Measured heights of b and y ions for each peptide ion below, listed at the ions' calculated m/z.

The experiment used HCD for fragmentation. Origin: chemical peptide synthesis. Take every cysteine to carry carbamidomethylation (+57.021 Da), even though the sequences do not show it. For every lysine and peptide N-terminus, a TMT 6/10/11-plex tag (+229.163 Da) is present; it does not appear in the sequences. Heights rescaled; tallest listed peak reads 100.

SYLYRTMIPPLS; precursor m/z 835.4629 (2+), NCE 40
219.134	9	y2
316.187	56	y3
317.202	20	b1
413.239	100	y4
480.266	21	b2
507.285	21	b6(2+)
572.805	42	b7(2+)
593.350	38	b3
629.347	19	b8(2+)
677.873	25	b9(2+)
726.400	8	b10(2+)
756.413	20	b4
782.942	4	b11(2+)
912.514	5	b5
914.513	3	y8
1013.562	7	b6
1144.602	18	b7
1257.686	9	b8

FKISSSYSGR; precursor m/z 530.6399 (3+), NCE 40
175.119	78	y1
232.140	16	y2
319.172	15	y3
367.752	51	b2(2+)
377.239	29	b1
424.294	21	b3(2+)
467.810	32	b4(2+)
482.236	14	y4
511.326	47	b5(2+)
554.842	100	b6(2+)
569.268	20	y5
607.341	41	y9(2+)
636.374	31	b7(2+)
656.300	32	y6
679.890	21	b8(2+)
708.400	45	b9(2+)
734.497	4	b2
743.332	70	y7
856.416	46	y8
1108.677	5	b6
1213.674	3	y9

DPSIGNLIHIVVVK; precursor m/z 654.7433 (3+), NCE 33
345.197	13	b1
376.276	31	y1
462.316	28	y6(2+)
475.344	31	y2
529.282	3	b3
574.413	44	y3
588.832	100	b9(2+)
642.366	5	b4
645.374	46	b10(2+)
673.481	76	y4
694.909	32	b11(2+)
699.387	4	b5
744.443	14	b12(2+)
786.565	39	y5
809.516	9	y13(2+)
813.430	20	b6
923.624	18	y6
926.514	30	b7
1039.599	44	b8

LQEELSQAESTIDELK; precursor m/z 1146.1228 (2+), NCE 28
376.276	50	y1
618.402	100	y3
729.398	50	b4
842.482	50	b5
1034.593	50	y7

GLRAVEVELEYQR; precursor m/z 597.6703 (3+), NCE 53
175.119	100	y1
278.692	38	b3(2+)
287.192	51	b1
303.178	14	y2
314.211	7	b4(2+)
363.745	7	b5(2+)
400.276	43	b2
428.266	86	b6(2+)
466.241	27	y3
477.800	16	b7(2+)
542.322	36	b8(2+)
556.377	6	b3
595.283	8	y4
708.367	11	y5
726.482	2	b5
837.410	3	y6
855.525	16	b6
936.479	4	y7
954.593	4	b7
1083.636	6	b8